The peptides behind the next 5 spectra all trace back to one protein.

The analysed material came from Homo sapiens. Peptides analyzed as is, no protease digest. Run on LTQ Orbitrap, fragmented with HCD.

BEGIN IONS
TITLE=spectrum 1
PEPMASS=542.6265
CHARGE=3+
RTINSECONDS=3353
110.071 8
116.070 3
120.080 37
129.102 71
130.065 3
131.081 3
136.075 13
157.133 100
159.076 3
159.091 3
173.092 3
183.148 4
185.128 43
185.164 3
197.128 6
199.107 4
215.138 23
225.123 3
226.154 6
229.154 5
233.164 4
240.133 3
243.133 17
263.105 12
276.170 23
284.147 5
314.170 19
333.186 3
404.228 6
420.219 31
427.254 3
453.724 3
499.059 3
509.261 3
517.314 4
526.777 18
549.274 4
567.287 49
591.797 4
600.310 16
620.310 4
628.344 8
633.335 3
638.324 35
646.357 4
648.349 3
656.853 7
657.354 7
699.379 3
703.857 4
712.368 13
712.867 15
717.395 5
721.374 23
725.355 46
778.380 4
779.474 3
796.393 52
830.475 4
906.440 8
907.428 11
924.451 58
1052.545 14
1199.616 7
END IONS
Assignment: ALEIFKQASAFSRAS - very high, 99%
Explained peaks: 120.080 [imm. F] | 157.133 [a_2] | 159.076 [y_2-H2O] | 185.128 [b_2] | 215.138 [int LE-CO] | 225.123 [int LE-H2O] | 243.133 [int LE] | 276.170 [int FK] | 284.147 [y_5 2+] | 314.170 [b_3] | 333.186 [y_3] | 404.228 [int FKQ] | 420.219 [y_4] | 427.254 [b_4] | 453.724 [y_9-H2O 2+] | 517.314 [int IFKQ] | 526.777 [y_10 2+] | 549.274 [y_5-H2O] | 567.287 [y_5] | 591.797 [y_11-NH3 2+] | 600.310 [y_11 2+] | 620.310 [y_6-H2O] | 638.324 [y_6] | 656.853 [y_12 2+] | 657.354 [y_12 2+ isotope] | 712.368 [y_13-H2O 2+] | 712.867 [y_13-H2O 2+ isotope] | 721.374 [y_13 2+] | 725.355 [y_7] | 778.380 [y_8-H2O] | 796.393 [y_8] | 830.475 [b_7] | 906.440 [y_9-H2O] | 907.428 [y_9-NH3] | 924.451 [y_9] | 1052.545 [y_10] | 1199.616 [y_11]

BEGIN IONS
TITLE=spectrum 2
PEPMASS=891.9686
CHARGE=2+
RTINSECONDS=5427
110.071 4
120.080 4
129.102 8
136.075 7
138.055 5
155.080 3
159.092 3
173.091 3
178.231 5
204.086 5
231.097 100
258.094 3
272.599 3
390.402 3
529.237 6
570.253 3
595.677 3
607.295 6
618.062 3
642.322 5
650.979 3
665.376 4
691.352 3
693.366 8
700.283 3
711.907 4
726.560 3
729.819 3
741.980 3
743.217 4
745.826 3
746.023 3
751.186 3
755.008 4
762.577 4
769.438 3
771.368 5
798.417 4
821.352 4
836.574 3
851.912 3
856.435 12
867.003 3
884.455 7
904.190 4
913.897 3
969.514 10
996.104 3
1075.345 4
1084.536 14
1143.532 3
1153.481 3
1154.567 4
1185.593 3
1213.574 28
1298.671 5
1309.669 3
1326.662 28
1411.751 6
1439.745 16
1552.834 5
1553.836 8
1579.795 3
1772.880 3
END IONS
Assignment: ATNGVIHYIDELLIPD - very high, 99%
Explained peaks: 110.071 [imm. H] | 136.075 [imm. Y] | 155.080 [b_2-H2O] | 173.091 [b_2] | 231.097 [y_2] | 529.237 [int HYID] | 607.295 [b_11 2+] | 693.366 [b_7] | 856.435 [b_8] | 969.514 [b_9] | 1084.536 [b_10] | 1213.574 [b_11] | 1298.671 [a_12] | 1326.662 [b_12] | 1411.751 [a_13] | 1439.745 [b_13] | 1552.834 [b_14] | 1553.836 [b_14 isotope]

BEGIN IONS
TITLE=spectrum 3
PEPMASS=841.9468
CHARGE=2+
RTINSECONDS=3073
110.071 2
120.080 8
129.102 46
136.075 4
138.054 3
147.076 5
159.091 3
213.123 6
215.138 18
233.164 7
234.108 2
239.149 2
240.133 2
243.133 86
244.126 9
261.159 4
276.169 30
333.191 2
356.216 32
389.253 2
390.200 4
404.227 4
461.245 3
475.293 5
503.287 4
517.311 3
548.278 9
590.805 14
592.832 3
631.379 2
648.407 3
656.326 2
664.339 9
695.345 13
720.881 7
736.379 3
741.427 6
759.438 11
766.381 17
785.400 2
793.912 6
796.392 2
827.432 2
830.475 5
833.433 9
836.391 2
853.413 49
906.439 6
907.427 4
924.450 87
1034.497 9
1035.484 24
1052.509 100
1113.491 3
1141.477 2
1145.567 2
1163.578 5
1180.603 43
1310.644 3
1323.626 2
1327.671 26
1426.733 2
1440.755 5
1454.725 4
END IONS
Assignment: LEIFKQASAFSRASQ - very high, 99%
Explained peaks: 120.080 [imm. F] | 147.076 [y_1] | 215.138 [a_2] | 233.164 [int IF-CO] | 234.108 [y_2] | 243.133 [b_2] | 261.159 [int IF] | 276.169 [int FK] | 356.216 [b_3] | 389.253 [int IFK] | 390.200 [int EIF] | 404.227 [int FKQ] | 461.245 [y_4] | 475.293 [a_4] | 503.287 [b_4] | 517.311 [int IFKQ] | 548.278 [y_5] | 590.805 [y_11 2+] | 631.379 [b_5] | 664.339 [y_12 2+] | 695.345 [y_6] | 720.881 [y_13 2+] | 741.427 [b_6-H2O] | 759.438 [b_6] | 766.381 [y_7] | 785.400 [y_14 2+] | 830.475 [b_7] | 833.433 [prec-NH3 2+] | 836.391 [y_8-NH3] | 853.413 [y_8] | 906.439 [y_9-H2O] | 907.427 [y_9-NH3] | 924.450 [y_9] | 1034.497 [y_10-H2O] | 1035.484 [y_10-NH3] | 1052.509 [y_10] | 1163.578 [y_11-NH3] | 1180.603 [y_11] | 1310.644 [y_12-NH3] | 1327.671 [y_12] | 1440.755 [y_13]

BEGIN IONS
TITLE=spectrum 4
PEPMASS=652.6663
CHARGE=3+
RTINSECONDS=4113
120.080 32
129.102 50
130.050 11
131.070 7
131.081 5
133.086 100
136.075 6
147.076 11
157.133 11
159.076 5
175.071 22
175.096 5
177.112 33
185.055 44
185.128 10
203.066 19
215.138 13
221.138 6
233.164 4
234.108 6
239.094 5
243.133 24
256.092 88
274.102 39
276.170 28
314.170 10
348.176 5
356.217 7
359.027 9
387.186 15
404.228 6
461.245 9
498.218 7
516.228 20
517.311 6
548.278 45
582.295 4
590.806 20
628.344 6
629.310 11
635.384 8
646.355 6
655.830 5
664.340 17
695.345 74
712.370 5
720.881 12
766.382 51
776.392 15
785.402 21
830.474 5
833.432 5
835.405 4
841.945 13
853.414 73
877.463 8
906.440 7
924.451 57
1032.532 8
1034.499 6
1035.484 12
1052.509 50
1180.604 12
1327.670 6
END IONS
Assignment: DSALEIFKQASAFSRASQ - very high, 99%
Explained peaks: 120.080 [imm. F] | 130.050 [y_1-NH3] | 131.081 [int SA-CO] | 147.076 [y_1] | 157.133 [int AL-CO] | 159.076 [int SA] | 175.071 [a_2] | 185.055 [b_2-H2O] | 185.128 [int AL] | 203.066 [b_2] | 215.138 [int LE-CO] | 234.108 [y_2] | 243.133 [int LE] | 256.092 [b_3-H2O] | 274.102 [b_3] | 276.170 [int FK] | 314.170 [int ALE] | 348.176 [y_6 2+] | 356.217 [int LEI] | 387.186 [b_4] | 404.228 [int FKQ] | 461.245 [y_4] | 498.218 [b_5-H2O] | 516.228 [b_5] | 517.311 [int IFKQ] | 548.278 [y_5] | 582.295 [y_11-NH3 2+] | 590.806 [y_11 2+] | 629.310 [b_6] | 655.830 [y_12-NH3 2+] | 664.340 [y_12 2+] | 695.345 [y_6] | 712.370 [y_13-NH3 2+] | 720.881 [y_13 2+] | 766.382 [y_7] | 785.402 [y_14 2+] | 833.432 [y_15-NH3 2+] | 835.405 [y_8-H2O] | 841.945 [y_15 2+] | 853.414 [y_8] | 877.463 [y_16 2+] | 906.440 [y_9-H2O] | 924.451 [y_9] | 1032.532 [b_9] | 1034.499 [y_10-H2O] | 1035.484 [y_10-NH3] | 1052.509 [y_10] | 1180.604 [y_11] | 1327.670 [y_12]

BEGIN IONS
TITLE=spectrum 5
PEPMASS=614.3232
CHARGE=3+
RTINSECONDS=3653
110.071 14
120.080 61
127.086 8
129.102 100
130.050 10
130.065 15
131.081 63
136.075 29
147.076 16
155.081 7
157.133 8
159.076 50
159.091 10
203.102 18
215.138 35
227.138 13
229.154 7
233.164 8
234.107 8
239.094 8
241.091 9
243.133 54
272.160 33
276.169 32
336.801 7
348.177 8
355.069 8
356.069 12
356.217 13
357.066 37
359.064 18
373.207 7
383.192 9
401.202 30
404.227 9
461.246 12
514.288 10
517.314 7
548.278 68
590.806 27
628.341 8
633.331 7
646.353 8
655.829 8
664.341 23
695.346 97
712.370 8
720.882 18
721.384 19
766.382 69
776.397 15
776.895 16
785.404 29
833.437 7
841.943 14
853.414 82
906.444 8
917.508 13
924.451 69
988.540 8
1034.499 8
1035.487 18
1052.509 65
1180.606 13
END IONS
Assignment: SALEIFKQASAFSRASQ - very high, 99%
Explained peaks: 120.080 [imm. F] | 130.050 [y_1-NH3] | 131.081 [a_2] | 147.076 [y_1] | 159.076 [b_2] | 215.138 [int LE-CO] | 234.107 [y_2] | 243.133 [int LE] | 272.160 [b_3] | 276.169 [int FK] | 348.177 [y_6 2+] | 356.217 [int LEI] | 373.207 [a_4] | 383.192 [b_4-H2O] | 401.202 [b_4] | 404.227 [int FKQ] | 461.246 [y_4] | 514.288 [b_5] | 517.314 [int IFKQ] | 548.278 [y_5] | 590.806 [y_11 2+] | 655.829 [y_12-NH3 2+] | 664.341 [y_12 2+] | 695.346 [y_6] | 712.370 [y_13-NH3 2+] | 720.882 [y_13 2+] | 721.384 [y_13 2+ isotope] | 766.382 [y_7] | 776.397 [y_14-H2O 2+] | 776.895 [y_14-NH3 2+] | 785.404 [y_14 2+] | 833.437 [y_15-NH3 2+] | 841.943 [y_15 2+] | 853.414 [y_8] | 906.444 [y_9-H2O] | 917.508 [b_8] | 924.451 [y_9] | 988.540 [b_9] | 1034.499 [y_10-H2O] | 1035.487 [y_10-NH3] | 1052.509 [y_10] | 1180.606 [y_11]

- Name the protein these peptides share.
  Transforming growth factor-beta-induced protein ig-h3 (TGFBI, Q15582).

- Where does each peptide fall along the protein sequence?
  ATNGVIHYIDELLIPD (359-374), DSALEIFKQASAFSRASQ (648-665), SALEIFKQASAFSRASQ (649-665), ALEIFKQASAFSRAS (650-664), LEIFKQASAFSRASQ (651-665).

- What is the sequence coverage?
  The protein has 683 residues and they cover 34 of them (5%).